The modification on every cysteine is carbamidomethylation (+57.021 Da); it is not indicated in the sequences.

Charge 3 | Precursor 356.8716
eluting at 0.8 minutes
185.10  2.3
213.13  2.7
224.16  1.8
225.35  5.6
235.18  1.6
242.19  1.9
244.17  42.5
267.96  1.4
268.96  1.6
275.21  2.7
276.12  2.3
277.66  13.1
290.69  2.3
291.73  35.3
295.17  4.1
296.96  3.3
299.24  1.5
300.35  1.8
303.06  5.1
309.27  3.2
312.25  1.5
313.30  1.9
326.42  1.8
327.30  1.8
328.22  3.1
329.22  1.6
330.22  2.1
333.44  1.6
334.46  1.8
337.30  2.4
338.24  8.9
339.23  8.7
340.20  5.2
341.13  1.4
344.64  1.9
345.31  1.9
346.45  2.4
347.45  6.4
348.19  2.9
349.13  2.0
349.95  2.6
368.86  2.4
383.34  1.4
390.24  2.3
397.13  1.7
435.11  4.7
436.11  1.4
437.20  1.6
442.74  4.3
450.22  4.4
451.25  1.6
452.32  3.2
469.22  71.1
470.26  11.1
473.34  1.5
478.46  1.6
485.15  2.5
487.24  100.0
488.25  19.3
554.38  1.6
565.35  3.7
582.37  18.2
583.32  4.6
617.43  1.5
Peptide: IAGINIPDQK
ID confidence: almost certain, 99%
Formula: C47H81N13O15
Bond coverage: 5 of 9
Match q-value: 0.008
Measured neutral mass: 1067.593 Da
Peaks accounted for: 185.10 (b2), 244.17 (y4^2+), 275.21 (y2), 291.73 (b6^2+), 338.24 (b4-NH3), 390.24 (y3), 442.74 (y8^2+), 469.22 (b5), 470.26 (b5 isotope), 487.24 (y4), 488.25 (y4 isotope), 582.37 (b6), 583.32 (b6 isotope)

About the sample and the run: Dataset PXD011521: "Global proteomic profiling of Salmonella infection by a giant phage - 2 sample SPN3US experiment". The proteins had been digested by trypsin. Instrument = LTQ Orbitrap Velos. Expect fragment mass errors of up to 0.5 m/z.